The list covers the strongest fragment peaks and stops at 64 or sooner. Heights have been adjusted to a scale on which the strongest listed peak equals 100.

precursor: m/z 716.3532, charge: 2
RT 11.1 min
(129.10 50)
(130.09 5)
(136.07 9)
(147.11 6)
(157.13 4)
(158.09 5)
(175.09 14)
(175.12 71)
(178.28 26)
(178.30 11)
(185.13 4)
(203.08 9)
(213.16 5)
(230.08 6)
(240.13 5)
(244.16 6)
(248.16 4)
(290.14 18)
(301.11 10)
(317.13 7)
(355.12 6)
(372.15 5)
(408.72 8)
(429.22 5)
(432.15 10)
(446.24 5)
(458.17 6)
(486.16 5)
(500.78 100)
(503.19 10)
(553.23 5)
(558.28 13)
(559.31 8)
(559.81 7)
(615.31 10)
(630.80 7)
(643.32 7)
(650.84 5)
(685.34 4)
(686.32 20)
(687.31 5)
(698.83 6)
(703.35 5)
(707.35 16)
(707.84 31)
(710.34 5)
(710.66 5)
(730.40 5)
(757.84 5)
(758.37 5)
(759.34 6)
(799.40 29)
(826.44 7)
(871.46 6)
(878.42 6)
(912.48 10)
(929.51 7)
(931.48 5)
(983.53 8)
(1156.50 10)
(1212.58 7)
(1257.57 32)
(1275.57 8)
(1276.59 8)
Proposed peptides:
  MANDAILQERDR | very strong, 99%
Monoisotopic mass: 1430.6936 Da
Intensity explained: 59%
Observed mass: 1430.692 Da
Order taken from the database: Q8-E9
What each peak is: 157.13: internal AI-28, 158.09: y(1)-17, 175.09: a(2), 175.12: y(1), 185.13: internal AI, 203.08: b(2), 230.08: internal ND, 290.14: y(2), 301.11: internal AND, 317.13: b(3), 372.15: internal ANDA, 408.72: y(6)^2, 429.22: y(3)-17, 432.15: b(4), 446.24: y(3), 486.16: b(5)-17, 500.78: y(8)^2, 503.19: b(5), 615.31: y(10)^2, 650.84: y(11)^2, 685.34: y(5)-18, 686.32: y(5)-17, 703.35: y(5), 707.35: parent-18^2, 707.84: parent-17^2, 799.40: y(6)-17, 912.48: y(7)-17, 929.51: y(7), 983.53: y(8)-17, 1212.58: y(10)-17

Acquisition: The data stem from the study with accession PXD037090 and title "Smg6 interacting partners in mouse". organism=Mus musculus. enzyme=trypsin. Data were collected with HCD fragmentation on LTQ Orbitrap Elite.